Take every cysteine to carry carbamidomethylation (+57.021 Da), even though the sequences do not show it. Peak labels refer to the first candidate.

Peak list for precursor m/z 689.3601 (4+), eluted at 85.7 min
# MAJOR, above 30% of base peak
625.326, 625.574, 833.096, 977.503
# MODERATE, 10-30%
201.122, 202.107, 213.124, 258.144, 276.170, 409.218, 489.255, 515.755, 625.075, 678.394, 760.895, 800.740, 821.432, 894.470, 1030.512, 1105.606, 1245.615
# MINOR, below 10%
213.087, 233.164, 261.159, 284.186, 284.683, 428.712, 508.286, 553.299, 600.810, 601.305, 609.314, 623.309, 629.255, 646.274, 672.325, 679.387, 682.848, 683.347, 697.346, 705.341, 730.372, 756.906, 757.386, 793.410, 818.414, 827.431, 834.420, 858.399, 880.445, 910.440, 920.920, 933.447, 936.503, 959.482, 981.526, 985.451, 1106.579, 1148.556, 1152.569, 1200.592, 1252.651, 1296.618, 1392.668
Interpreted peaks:
y3: 409.22
y4: 508.29
y6: 678.39
y7: 793.41
y8: 880.45
y9: 977.50
y9++: 489.26
y10: 1105.61
y10++: 553.30
y11: 1252.65
y13++: 756.91
y14++: 821.43
y21++: 1200.59
y21+++: 800.74
y22+++: 833.10
y22++++: 625.08
b3: 258.14
y9-H2O: 959.48
b19-NH3++: 1030.51
PD internal: 213.09
FL-CO internal: 233.16
FL internal: 261.16
FK internal: 276.17
PPDGFD internal: 629.26
y22++++ isotope: 625.33
y22++++ 2nd isotope: 625.57
Top candidate: SAVPPDGFDKVEFLFKPSDGLVSFR
Probability: 99%
Lower-ranked matches: none
Molecular formula: C129H192N30O37; Error: +1.8 ppm; Explained intensity: 62%; Protein's organism: Ectocarpus siliculosus; Neutral mass: 2753.411 Da; Order taken from the database: S1-V3, P5-V11, F13-L14, G20-L21, S23-R25

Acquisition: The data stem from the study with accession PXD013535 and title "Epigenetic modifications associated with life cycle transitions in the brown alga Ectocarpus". Sample from Ectocarpus siliculosus. Conditions of this sample: strain: Ec32; material: histones from isolated nuclei; extract: acid-extracted histones, SDS-PAGE gel band, protease digest. Peptides were produced with trypsin as the protease. Acquisition details: instrument Q Exactive HF-X, fragmentation HCD.